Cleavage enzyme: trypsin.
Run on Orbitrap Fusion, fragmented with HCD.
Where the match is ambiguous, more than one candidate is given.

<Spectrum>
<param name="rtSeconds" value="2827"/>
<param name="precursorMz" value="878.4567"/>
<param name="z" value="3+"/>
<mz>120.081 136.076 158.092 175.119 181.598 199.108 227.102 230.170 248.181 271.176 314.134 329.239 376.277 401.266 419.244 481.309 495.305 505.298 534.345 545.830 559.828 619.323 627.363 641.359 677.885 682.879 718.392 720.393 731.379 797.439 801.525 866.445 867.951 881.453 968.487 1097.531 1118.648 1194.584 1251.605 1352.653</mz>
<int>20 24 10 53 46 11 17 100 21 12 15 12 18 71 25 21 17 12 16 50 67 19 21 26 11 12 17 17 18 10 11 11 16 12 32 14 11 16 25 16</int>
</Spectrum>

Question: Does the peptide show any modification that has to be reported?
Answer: Yes, report a TMT 6/10/11-plex tag on the N-terminus and a TMT 6/10/11-plex tag on K2.

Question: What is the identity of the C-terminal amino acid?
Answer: Arginine, i.e. R.

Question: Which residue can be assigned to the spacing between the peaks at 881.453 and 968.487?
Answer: Spacing 87.034 -> serine (S), residue mass 87.032.

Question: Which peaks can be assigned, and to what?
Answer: 175.119 y(1), 419.244 y(3), 619.323 y(5), 718.392 y(6), 881.453 y(7), 968.487 y(8), 1097.531 y(9), 1194.584 y(10), 1251.605 y(11), 1352.653 y(12), 329.239 b(1), 801.525 b(3), 401.266 b(3)²⁺, 495.305 b(5)²⁺, 1118.648 b(6), 559.828 b(6)²⁺, 641.359 b(7)²⁺, 720.393 b(9)²⁺, 158.092 y(1)-NH3, 271.176 y(2)-NH3, 682.879 b(8)-H2O²⁺, 867.951 b(12)-H2O²⁺, 199.108 int(PE-CO), 227.102 int(PE), 314.134 int(PES), 136.076 imm Y, 230.170 cleaved tag

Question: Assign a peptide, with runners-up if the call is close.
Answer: (+229.16)-VK(+229.16)DSTEYTGPESYVAEMIR
Reliability: 0.99

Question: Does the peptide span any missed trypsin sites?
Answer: 1 (after K2).

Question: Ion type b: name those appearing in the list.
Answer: b1, b3, b5, b6, b7 and b9.

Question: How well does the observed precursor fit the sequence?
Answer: The expected m/z is 878.4559, making the error +0.9 ppm.

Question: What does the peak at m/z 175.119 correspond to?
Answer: m/z 175.119 corresponds to y(1), i.e. the last residue (R), charge 1+.